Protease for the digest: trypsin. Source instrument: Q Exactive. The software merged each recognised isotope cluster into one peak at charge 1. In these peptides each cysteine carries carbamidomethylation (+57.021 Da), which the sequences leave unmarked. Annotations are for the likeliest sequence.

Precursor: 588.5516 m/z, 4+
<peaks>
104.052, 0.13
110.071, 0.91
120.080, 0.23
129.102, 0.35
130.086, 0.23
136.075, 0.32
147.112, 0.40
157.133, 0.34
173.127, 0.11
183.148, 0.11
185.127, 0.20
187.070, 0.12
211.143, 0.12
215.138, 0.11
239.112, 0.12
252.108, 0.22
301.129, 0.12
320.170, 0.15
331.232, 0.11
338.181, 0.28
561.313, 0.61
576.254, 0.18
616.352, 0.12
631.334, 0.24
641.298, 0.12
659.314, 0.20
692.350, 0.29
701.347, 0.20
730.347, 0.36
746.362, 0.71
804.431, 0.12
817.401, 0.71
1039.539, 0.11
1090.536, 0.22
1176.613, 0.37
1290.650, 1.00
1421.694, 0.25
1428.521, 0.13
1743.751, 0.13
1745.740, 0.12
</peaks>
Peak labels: 147.112 y1 +K, 331.232 y3 +AL, 631.334 y6 +GNE, 746.362 y7 +N[+0.9840], 817.401 y8 +A, 338.181 b3 +VTH, 659.314 b6 +YSA, 730.347 b7 +A, 1176.613 b11, 1290.650 b12 +N, 1421.694 b13 +M, 129.102 y1-H2O, 130.086 y1-NH3, 320.170 b3-H2O, 641.298 b6-H2O, 173.127 a2, 157.133 internal-IA-CO, 183.148 internal-PI-CO, 185.127 internal-IA, 187.070 internal-AN[+0.9840], 211.143 internal-PI, 239.112 internal-TH, 252.108 internal-HN, 301.129 internal-HY, 561.313 internal-PIVHN, 692.350 internal-PIVHNM, 104.052 M immonium, 110.071 H immonium, 136.075 Y immonium
Leading candidate: VTHYSAAPIVHNMIAN[+0.9840]GNEALK
Confidence: 98%
PTMs: deamidation on N16
Molecular formula: C103H163N29O32S
Error: +1.4 ppm
Intensity explained: 85%
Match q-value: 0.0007
Neutral mass: 2350.177 Da
Stretches of unproven order: V1-H3, Y4-A6, P8-H11, G17-E19, A20-L21